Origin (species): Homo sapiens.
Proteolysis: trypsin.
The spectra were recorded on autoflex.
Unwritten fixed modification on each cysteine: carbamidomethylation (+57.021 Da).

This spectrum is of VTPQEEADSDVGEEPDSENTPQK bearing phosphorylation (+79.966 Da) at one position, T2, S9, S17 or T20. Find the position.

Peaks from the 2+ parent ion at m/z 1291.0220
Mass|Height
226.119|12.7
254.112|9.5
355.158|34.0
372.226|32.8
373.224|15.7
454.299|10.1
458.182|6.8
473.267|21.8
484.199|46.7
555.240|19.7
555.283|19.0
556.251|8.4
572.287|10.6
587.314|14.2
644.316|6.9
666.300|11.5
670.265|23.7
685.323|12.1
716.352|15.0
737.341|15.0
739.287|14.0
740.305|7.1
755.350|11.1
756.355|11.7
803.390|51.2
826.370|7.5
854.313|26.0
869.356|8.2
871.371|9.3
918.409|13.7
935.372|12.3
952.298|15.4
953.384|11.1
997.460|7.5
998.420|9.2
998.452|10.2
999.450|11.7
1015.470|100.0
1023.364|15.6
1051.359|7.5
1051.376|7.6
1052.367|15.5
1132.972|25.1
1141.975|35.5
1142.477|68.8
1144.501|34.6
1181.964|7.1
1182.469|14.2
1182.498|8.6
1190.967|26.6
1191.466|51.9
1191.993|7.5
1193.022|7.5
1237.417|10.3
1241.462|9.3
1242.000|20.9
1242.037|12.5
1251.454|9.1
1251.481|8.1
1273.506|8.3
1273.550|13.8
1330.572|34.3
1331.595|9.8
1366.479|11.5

The peptide is VTPQEEADS[Phospho]DVGEEPDSENTPQK; the site is S9. ion(s): b5 at 555.283, b7 at 755.350 and y21^2 at 1190.967 | fits: S9 | does not fit: T2. For y7 at 803.390, y9 at 1015.470 and y10 at 1144.501, S9 gives a match and placement on S17 gives none. Take y7 at 803.390, y9 at 1015.470 and y10 at 1144.501: this evidence fits S9 and not T20.

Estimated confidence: 0.99
Ion assignments:
372.226 y3
473.267 y4
587.314 y5
716.352 y6
803.390 y7
918.409 y8
1015.470 y9
1144.501 y10
1273.550 y11
1330.572 y12
1190.967 y21^2
555.283 b5
755.350 b7
1251.481 b11
997.460 y9-18
998.452 y9-17
1141.975 y21-98^2
1181.964 y21-18^2
1182.469 y21-17^2
666.300 b6-18
737.341 b7-18
1242.037 p-98^2
226.119 int. PQ
355.158 int. PQE
484.199 int. PQEE
555.240 int. PQEEA
670.265 int. PQEEAD
999.450 y9-17+i
1142.477 y21-98^2+i
1191.466 y21^2+i